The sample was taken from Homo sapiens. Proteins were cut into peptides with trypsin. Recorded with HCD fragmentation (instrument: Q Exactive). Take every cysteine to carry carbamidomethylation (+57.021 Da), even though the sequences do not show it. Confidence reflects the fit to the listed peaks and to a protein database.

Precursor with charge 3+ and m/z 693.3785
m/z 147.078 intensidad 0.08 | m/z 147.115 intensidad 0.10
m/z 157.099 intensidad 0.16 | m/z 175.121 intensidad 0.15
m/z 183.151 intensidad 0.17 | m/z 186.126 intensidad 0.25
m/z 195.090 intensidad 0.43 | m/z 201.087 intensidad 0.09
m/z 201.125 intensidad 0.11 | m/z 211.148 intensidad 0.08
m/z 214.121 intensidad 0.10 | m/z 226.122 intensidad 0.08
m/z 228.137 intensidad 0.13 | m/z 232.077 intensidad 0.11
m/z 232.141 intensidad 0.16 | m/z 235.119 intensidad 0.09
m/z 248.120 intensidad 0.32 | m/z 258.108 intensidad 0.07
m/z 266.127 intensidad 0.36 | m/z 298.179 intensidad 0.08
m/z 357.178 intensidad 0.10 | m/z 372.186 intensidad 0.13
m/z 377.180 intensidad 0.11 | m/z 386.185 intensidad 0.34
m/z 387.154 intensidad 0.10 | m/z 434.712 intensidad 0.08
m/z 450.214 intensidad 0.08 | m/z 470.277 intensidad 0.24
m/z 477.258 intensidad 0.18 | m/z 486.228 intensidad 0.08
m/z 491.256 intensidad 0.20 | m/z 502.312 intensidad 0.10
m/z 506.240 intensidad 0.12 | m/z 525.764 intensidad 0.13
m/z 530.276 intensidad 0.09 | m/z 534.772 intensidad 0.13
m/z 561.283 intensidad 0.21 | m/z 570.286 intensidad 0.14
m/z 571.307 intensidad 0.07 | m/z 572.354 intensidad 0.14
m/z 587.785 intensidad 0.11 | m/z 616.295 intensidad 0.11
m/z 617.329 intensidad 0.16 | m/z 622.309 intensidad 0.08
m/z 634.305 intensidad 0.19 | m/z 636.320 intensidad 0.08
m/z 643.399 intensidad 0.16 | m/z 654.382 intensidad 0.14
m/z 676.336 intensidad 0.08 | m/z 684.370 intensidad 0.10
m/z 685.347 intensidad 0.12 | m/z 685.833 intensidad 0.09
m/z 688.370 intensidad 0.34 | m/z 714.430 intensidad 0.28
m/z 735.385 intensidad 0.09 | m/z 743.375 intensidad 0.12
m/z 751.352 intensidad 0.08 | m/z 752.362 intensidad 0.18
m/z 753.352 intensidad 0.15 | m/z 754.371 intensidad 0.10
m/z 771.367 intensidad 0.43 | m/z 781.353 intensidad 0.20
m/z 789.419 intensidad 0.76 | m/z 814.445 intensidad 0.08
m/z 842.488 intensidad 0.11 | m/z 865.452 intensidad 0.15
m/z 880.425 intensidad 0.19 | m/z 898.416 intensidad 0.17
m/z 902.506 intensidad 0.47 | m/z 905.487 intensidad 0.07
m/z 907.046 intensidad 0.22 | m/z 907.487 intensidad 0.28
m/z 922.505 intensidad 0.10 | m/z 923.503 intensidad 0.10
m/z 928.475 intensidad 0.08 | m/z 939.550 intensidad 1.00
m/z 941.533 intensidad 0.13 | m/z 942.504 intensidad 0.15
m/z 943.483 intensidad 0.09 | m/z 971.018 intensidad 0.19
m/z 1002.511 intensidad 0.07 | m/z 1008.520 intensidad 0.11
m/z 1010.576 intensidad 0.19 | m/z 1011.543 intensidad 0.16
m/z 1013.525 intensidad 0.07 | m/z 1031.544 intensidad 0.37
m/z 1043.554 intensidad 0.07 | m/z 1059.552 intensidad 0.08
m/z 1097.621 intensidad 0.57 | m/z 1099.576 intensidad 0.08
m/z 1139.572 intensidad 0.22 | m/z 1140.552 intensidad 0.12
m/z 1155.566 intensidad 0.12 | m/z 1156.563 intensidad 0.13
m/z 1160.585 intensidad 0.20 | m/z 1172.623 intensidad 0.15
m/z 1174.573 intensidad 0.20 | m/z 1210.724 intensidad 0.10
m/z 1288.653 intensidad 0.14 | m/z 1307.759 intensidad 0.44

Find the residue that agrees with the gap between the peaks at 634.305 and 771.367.
That is a gap of 137.062, so it matches histidine (H) (residue mass 137.059).

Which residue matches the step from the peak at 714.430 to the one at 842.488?
The gap amounts to 128.058; the matching residue is glutamine (Q) at residue mass 128.059.

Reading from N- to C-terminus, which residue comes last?
Arginine (R).

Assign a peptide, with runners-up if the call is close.
HGAPSPSHPISAPQAAAAAALR
Match probability: 0.99
Also possible: none close

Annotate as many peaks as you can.
mz,ion
175.121,y(1)
183.151,internal PI-CO
195.090,b(2)
201.125,internal IS
211.148,internal PI
214.121,internal AAA
226.122,internal PQ
235.119,internal HP
248.120,b(3)-H2O
266.127,b(3)
298.179,internal PIS
377.180,b(8)-H2O(2+)
386.185,b(8)(2+)
434.712,b(9)(2+)
450.214,b(5)
470.277,y(10)(2+)
491.256,b(10)(2+)
506.240,internal PSPSH
525.764,b(11)-H2O(2+)
534.772,b(11)(2+)
561.283,b(12)-H2O(2+)
570.286,b(12)(2+)
572.354,y(6)
616.295,b(7)-H2O
634.305,b(7)
643.399,y(7)
654.382,y(14)(2+)
714.430,y(8)
753.352,b(8)-H2O
771.367,b(8)
842.488,y(9)
922.505,y(10)-NH3
923.503,y(10)-NH3 13C
939.550,y(10)
942.504,y(20)(2+)
943.483,b(21)-H2O(2+)
971.018,y(21)(2+)
1010.576,y(11)
1097.621,y(12)
1139.572,b(12)
1210.724,y(13)
1307.759,y(14)
Probably co-isolated: VGAEELTADQNLK, charge 2, m/z 694.37; its peaks: y(1) 147.115, b(2) 157.099, b(3) 228.137, b(4) 357.178, b(5) 486.228, y(5) 617.329, y(6) 688.370, y(7) 789.419, y(8) 902.506, y(9) 1031.544, y(10) 1160.585, y(12) 1288.653